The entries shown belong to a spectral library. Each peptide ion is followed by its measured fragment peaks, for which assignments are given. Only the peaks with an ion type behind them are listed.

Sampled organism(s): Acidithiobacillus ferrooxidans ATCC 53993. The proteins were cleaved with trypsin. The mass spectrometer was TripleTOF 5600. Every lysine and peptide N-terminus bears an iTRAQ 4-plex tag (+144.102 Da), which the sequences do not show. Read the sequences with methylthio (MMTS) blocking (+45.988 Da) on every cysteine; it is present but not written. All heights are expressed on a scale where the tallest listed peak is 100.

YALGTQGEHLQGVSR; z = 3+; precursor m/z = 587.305
{982.4915, 51%} [y(9)]
{964.4955, 34%} [b(8)]
{796.4516, 28%} [y(7)]
{779.4066, 22%} [y(7)-17]
{659.3770, 100%} [y(6)]
{650.3599, 31%} [b(5)]
{642.3549, 23%} [y(6)-17]
{632.3534, 22%} [b(5)-18]
{606.3214, 34%} [y(11)(2+)]
{549.3185, 56%} [b(4)]
{546.2973, 67%} [y(5)]
{529.2703, 49%} [y(5)-17]
{492.2900, 52%} [b(3)]
{379.2146, 47%} [b(2)]
{308.1694, 31%} [b(1)]
{175.1212, 24%} [y(1)]
{145.1112, 45%} [whole tag]
Match probability: 0.99

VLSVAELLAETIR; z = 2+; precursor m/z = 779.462
{1314.7410, 40%} [y(12)]
{1201.6803, 57%} [y(11)]
{1096.6265, 41%} [y(10)-18]
{1015.5586, 72%} [y(9)]
{998.5259, 45%} [y(9)-17]
{944.5198, 94%} [y(8)]
{743.4376, 48%} [b(6)]
{685.3726, 41%} [y(6)-17]
{518.2966, 44%} [y(4)]
{500.2873, 56%} [y(4)-18]
{444.2903, 57%} [b(3)]
{426.2867, 100%} [b(3)-18]
{357.2585, 49%} [b(2)]
{244.1819, 46%} [b(1)]
Match probability: 0.99

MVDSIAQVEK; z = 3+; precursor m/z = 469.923
{761.4067, 18%} [b(6)]
{718.4153, 10%} [y(5)]
{690.3598, 16%} [b(5)]
{672.3522, 37%} [b(5)-18]
{630.3635, 47%} [y(4)-17]
{577.2764, 97%} [b(4)]
{559.2617, 65%} [b(4)-18]
{519.3294, 44%} [y(3)]
{490.2461, 100%} [b(3)]
{420.2599, 68%} [y(2)]
{402.2501, 59%} [y(2)-18]
{375.2170, 25%} [b(2)]
{291.2173, 100%} [y(1)]
{276.1533, 46%} [b(1)]
{248.1596, 21%} [a(1)]
{145.1112, 55%} [whole tag]
Match probability: 0.99

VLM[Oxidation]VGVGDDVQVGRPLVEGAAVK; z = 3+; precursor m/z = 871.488
{2305.2637, 44%} [b(22)-17]
{1853.9956, 36%} [y(17)]
{1681.9586, 40%} [y(15)]
{1566.9071, 53%} [y(14)]
{1240.7262, 17%} [y(11)]
{1046.5115, 18%} [b(9)]
{1027.6117, 49%} [y(9)]
{1005.5444, 28%} [y(19)(2+)]
{850.1516, 17%} [precursor-64(3+)]
{817.4930, 22%} [y(7)]
{734.4258, 23%} [y(13)(2+)]
{718.4073, 23%} [y(6)]
{660.3719, 19%} [b(5)]
{603.3608, 26%} [b(4)]
{504.2960, 79%} [b(3)]
{461.3170, 25%} [y(3)]
{440.2986, 47%} [b(3)-64]
{390.2820, 27%} [y(2)]
{357.2636, 25%} [b(2)]
{291.2155, 100%} [y(1)]
{244.1804, 25%} [b(1)]
Match probability: 0.99